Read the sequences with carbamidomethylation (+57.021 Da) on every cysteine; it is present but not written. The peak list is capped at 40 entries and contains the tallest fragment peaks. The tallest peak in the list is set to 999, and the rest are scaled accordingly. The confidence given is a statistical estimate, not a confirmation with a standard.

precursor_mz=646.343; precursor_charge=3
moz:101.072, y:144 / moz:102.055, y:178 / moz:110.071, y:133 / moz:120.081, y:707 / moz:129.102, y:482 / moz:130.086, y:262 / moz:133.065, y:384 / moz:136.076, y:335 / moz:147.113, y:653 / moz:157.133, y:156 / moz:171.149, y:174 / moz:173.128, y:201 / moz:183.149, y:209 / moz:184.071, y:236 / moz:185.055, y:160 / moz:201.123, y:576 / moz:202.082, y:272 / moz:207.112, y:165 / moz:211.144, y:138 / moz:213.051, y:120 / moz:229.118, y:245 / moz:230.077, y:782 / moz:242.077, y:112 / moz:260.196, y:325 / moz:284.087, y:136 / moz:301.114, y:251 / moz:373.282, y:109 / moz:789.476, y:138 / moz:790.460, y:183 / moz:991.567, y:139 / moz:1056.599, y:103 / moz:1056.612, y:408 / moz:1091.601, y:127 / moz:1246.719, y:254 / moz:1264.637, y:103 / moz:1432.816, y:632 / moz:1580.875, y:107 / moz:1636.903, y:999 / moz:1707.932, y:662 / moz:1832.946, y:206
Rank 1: NDAGFSVPREAFSSVIIK
ID confidence: fairly confident
Chemical formula: C87H137N23O27
Matched intensity: 58%
Protein: Titin isoform X1 (ttn.1, A0AC58GHJ4)
Protein positions: 22964-22981
Protein's organism: Danio rerio
Observed mass: 1936.007 Da
Residues whose order the peaks leave open: N1-D2, G4-F5, S6-V7, P8-V15
Fragment matches: 147.11 is y1 | 260.20 is y2 | 373.28 is y3 | 1246.72 is y11 | 1432.82 is y13 | 1636.90 is y15 | 1707.93 is y16 | 230.08 is b2 | 301.11 is b3 | 129.10 is y1-18 | 130.09 is y1-17 | 213.05 is b2-17 | 284.09 is b3-17 | 202.08 is a2 | 102.06 is imm E | 120.08 is imm F

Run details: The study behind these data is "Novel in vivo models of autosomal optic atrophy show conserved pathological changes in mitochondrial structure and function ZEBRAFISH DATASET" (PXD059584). The sample under study is from Danio rerio. Experimental condition: material: larval heads. Proteolysis: trypsin. Measurements were performed with Q Exactive as the instrument. Fragment m/z values are singly charged equivalents where a charge could be assigned, and as recorded otherwise.